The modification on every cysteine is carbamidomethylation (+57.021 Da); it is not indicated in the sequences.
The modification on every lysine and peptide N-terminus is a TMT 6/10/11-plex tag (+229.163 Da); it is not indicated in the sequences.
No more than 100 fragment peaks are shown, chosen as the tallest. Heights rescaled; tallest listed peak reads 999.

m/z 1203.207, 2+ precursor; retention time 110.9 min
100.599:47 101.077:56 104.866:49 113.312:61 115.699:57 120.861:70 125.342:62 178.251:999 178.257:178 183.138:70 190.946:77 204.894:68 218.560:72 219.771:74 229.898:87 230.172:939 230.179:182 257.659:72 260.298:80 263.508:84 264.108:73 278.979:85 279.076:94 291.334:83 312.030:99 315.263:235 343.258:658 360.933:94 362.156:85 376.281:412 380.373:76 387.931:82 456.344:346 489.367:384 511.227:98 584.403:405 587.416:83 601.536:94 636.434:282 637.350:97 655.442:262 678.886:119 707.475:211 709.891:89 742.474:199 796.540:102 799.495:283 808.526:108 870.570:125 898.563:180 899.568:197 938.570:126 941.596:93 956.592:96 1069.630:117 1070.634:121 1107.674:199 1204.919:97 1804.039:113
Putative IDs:
#1 ILQASGVGNTQGLETAFLK [0.99]
Modifications: only the fixed ones
Calculated mass: 2404.3732 Da
Backbone bonds with an ion: 14 of 18
Identified fragments:
230.172	cleaved tag
315.263	a1
343.258	b1
376.281	y1
456.344	b2
489.367	y2
584.403	b3
636.434	y3
655.442	b4
707.475	y4
742.474	b5
799.495	b6
808.526	y5
870.570	a7
898.563	b7
899.568	b7 iso1
938.570	b8-NH3
1069.630	b9
1070.634	b9 iso1
1107.674	y8

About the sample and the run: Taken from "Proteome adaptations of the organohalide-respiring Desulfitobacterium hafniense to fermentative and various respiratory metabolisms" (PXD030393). The sample originates from Desulfitobacterium hafniense DCB-2. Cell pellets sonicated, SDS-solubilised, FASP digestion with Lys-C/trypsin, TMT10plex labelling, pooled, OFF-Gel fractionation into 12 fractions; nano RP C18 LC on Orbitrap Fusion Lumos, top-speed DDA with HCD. The sample: strain: DCB-2; material: cells; extract: OFF-Gel peptide fraction; fraction: 07. Proteolytic enzyme: trypsin. Spectra from Orbitrap Fusion Lumos, fragmentation method HCD.